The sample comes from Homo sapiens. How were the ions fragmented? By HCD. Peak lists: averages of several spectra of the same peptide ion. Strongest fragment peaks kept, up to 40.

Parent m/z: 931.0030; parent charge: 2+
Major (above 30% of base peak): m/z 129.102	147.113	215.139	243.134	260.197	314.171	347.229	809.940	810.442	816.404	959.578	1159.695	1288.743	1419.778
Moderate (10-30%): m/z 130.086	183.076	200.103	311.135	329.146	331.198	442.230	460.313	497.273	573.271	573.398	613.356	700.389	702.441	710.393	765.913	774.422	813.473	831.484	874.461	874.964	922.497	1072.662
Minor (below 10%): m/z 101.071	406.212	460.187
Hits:
* LEAQMESLKEELLSLK (near certain, 99%)
Modified residues: none
Explained intensity: 89%
Protein: Keratin, type I cuticular Ha3-II (KRT33B, Q14525)
Interpreted peaks: 101.07 Q immonium | 129.10 y1-H2O | 130.09 y1-NH3 | 147.11 y1 | 200.10 internal-AQ | 215.14 a2 | 243.13 b2 | 260.20 y2 | 311.14 internal-EAQ-H2O | 314.17 b3 | 329.15 internal-EAQ | 347.23 y3 | 442.23 b4 | 460.19 internal-EAQM | 460.31 y4 | 573.27 b5 | 573.40 y5 | 702.44 y6 | 710.39 y12^2 | 765.91 y13-NH3^2 | 774.42 y13^2 | 809.94 y14^2 | 810.44 y14^2 isotope | 813.47 y7-H2O | 831.48 y7 | 874.46 y15^2 | 874.96 y15^2 isotope | 922.50 parent-NH3^2 | 959.58 y8 | 1072.66 y9 | 1159.70 y10 | 1288.74 y11 | 1419.78 y12